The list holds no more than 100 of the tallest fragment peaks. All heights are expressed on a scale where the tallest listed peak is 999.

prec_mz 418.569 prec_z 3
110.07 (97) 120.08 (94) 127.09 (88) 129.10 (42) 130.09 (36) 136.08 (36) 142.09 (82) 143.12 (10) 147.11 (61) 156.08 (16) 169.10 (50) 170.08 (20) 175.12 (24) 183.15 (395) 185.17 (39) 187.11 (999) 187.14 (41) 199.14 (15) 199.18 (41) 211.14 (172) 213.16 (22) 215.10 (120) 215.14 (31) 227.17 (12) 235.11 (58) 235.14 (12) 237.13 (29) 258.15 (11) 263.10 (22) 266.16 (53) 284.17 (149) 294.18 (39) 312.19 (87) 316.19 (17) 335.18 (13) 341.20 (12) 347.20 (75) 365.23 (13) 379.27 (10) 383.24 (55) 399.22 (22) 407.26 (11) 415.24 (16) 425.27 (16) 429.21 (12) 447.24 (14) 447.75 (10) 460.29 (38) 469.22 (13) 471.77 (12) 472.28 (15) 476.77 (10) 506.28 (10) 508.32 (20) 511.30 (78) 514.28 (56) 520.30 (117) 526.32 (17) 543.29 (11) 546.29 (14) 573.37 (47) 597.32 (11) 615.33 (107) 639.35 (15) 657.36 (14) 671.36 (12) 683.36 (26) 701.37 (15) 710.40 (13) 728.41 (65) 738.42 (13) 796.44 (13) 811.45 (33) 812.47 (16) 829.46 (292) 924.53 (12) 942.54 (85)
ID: DVPLTLTMVHK (secure)
Mods: none
Bond coverage: 9 of 10
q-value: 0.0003
Protein match: Corticosteroid-binding globulin (Serpina6, P31211)
Protein positions: 329-339
Observed mass: 1252.685 Da
Assigned peaks: {"y1": 147.11, "y2": 284.17, "y3": 383.24, "y4": 514.28, "y5": 615.33, "y6": 728.41, "y7": 829.46, "y7²⁺": 415.24, "y8": 942.54, "y8²⁺": 471.77, "y9²⁺": 520.30, "y9³⁺": 347.20, "b2": 215.10, "y1-H2O": 129.10, "y1-NH3": 130.09, "y2-H2O": 266.16, "y5-H2O": 597.32, "y6-H2O": 710.40, "y7-H2O": 811.45, "y8-H2O": 924.53, "y9-H2O²⁺": 511.30, "a2": 187.11, "internal PL-CO": 183.15, "internal LT-CO": 187.14, "internal PL": 211.14, "internal LT": 215.14, "internal VH": 237.13, "internal PLT-H2O": 294.18, "internal PLT": 312.19, "internal TLT": 316.19, "internal PLTL": 425.27, "internal TMVH": 469.22, "internal PLTLT": 526.32, "internal PLTLTM": 657.36, "immonium H": 110.07}

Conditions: The sample originates from Rattus norvegicus. Liver powder solubilised in 1% SDS, reduced with TCEP, alkylated with MMTS, SP4 cleanup, Lys-C/trypsin digestion, C18 desalting; 50 cm C18 nanoLC, 120 min gradient, Orbitrap Exploris 480 DDA with FAIMS (-40/-60 V). Recorded for this sample: strain: BXH6 recombinant inbred; material: liver; genotype: Tuft1 nonsense mutant. The peptides result from digestion with trypsin. How were the spectra acquired? On Orbitrap Exploris 480, using HCD.